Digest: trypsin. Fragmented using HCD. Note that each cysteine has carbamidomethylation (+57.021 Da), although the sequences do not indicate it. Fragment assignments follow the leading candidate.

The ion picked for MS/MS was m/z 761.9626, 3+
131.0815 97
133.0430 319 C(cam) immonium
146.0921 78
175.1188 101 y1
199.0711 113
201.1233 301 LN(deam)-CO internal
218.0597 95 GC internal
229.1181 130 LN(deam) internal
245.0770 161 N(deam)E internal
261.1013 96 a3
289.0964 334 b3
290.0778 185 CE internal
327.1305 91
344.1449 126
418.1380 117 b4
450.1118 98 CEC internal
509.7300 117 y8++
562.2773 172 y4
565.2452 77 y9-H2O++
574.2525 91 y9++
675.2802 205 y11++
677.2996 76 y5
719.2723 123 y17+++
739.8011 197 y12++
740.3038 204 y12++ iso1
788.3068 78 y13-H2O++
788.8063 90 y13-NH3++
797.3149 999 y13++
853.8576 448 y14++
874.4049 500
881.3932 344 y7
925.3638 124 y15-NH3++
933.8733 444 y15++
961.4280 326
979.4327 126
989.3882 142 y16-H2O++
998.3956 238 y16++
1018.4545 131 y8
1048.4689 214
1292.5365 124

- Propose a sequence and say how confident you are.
  * AGCECLN(deam)ESDEHGFDNCLR, probability 99%